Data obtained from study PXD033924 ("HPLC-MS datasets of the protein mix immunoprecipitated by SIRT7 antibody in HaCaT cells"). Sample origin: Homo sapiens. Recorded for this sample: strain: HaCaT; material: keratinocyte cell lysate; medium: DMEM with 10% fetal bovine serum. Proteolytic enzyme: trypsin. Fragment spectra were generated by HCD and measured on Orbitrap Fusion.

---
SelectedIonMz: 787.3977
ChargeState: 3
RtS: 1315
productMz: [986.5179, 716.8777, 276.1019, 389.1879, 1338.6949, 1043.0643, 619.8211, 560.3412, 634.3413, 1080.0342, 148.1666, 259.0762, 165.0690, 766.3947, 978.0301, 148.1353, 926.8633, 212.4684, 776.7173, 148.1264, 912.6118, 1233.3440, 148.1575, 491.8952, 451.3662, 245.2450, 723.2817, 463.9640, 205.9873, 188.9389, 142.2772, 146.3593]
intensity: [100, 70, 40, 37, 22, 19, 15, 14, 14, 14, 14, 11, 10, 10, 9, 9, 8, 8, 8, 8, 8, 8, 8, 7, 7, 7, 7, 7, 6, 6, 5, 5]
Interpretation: M(ox)QLPSAAGLHPTGHQSKEELGR, probability 60%
Ions assigned: y19++ = 986.5179 | b2 = 276.1019 | b3 = 389.1879 | y12 = 1338.6949 | y20++ = 1043.0643 | b2-NH3 = 259.0762